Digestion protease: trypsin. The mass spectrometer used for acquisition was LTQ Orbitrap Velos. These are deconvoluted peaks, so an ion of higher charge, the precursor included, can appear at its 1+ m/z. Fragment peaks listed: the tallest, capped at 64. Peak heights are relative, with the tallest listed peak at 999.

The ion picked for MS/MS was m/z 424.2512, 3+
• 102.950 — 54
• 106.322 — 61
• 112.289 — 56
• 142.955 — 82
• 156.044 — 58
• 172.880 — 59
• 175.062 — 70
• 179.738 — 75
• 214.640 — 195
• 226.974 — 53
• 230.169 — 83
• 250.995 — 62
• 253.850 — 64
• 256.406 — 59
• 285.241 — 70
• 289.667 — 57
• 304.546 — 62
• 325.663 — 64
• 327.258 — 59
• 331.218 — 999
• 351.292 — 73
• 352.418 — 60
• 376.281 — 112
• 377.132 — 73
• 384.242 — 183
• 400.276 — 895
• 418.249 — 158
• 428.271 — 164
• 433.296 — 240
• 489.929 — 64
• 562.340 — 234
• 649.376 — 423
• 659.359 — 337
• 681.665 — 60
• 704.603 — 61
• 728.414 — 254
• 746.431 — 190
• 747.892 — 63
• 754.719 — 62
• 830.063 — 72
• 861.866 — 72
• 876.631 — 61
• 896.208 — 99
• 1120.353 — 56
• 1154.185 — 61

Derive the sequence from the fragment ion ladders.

The precursor at m/z 424.2512, charge 3+, has a neutral mass of 1269.732 Da.

y series read C-terminus first; origin at water plus a proton (19.018):
y1 376.281: +357.263 = K(+229.16)
y2 433.296: +57.015 = G
y3 562.340: +129.044 = perhaps E
y4 649.376: +87.036 = S
y5 746.431: +97.055 = P
Last y ion to MH+: 524.31 = a gap that this step does not resolve

In the b series, reading runs from the N-terminus and begins at a proton (1.007):
b1 331.218: +330.211 = T with the terminal +229.16
b2 428.271: +97.053 = P

Joining the ladders at b 428.271 and y 746.431: 97.04 = P

The steps fix (+229.16)-TPPPS[gap 129.044]GK(+229.16), where a mass stands for residues that they leave open.

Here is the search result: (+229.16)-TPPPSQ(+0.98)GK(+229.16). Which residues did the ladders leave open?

- Q(+0.98): calculated 129.043, observed 129.044
The peptide's calculated mass is 1269.733 Da.

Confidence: very high, 99%
Fragment matches:
376.28: y1+
433.30: y2+
562.34: y3+
649.38: y4+
746.43: y5+
331.22: b1+
428.27: b2+
728.41: y5-H2O+
400.28: a2+
418.25: precursor-H2O+++
230.17: cleaved tag